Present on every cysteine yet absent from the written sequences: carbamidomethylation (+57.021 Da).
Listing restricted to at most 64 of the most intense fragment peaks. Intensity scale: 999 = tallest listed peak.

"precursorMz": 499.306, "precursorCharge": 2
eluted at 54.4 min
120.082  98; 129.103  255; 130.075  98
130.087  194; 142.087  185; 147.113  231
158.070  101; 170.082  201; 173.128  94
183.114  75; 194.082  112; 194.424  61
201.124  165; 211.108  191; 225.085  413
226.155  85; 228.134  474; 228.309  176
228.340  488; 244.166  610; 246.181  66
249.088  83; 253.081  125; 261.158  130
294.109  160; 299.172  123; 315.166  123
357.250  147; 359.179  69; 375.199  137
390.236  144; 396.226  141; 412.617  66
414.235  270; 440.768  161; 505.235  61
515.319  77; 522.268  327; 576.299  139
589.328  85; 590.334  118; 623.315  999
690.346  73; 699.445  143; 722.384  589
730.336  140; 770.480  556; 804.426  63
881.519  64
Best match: VQAALSALPK 0.99
Chemical formula: C45H80N12O13
Calculated monoisotopic mass: 996.5968 Da
Backbone bonds with an ion: 6 of 9
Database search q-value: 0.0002
Precursor neutral mass: 996.597 Da
Order not shown by the fragments: V1-Q2, A4-L5, S6-A7
Interpreted peaks:
  244.166 y2+
  770.480 y8+
  228.134 b2+
  129.103 y1-H2O+
  147.113 y1+
  130.087 y1-NH3+
  211.108 b2-NH3+
  440.768 y9-H2O++
  357.250 y3+
  699.445 y7+
  299.172 b3+
  226.155 y2-H2O+
  515.319 y5+
  881.519 y9-NH3+

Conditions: The biological material was derived from Kingella kingae PYKK081. Sample conditions: strain: KK03; genotype: wild type; material: purified type IV pili; medium: chocolate agar. Proteins were subjected to digestion with trypsin. Spectra were acquired on Orbitrap Exploris 480.